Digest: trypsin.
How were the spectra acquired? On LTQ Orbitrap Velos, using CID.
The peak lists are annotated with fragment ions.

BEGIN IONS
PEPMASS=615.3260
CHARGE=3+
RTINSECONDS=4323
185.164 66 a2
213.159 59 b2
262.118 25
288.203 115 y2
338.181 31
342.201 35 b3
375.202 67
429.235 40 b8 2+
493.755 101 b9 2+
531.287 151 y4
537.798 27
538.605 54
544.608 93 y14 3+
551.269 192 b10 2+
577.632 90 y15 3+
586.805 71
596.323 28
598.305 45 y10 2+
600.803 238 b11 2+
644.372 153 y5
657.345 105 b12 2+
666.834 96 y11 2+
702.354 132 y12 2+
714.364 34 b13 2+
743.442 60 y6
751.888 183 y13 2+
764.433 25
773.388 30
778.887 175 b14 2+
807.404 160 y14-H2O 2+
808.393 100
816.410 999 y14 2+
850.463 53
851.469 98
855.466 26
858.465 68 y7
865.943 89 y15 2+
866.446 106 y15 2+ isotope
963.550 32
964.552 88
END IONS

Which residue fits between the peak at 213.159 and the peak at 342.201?
Gap: 129.042 | Match: glutamate (E) | Residue mass: 129.043

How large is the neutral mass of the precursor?
Applying (m/z − 1.00728) × 3 yields 1842.956 Da.

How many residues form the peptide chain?
Length: 16 residues.

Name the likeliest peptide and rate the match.
IVEVAHHAEN(deam)VLNQ(deam)LR
How sure: very likely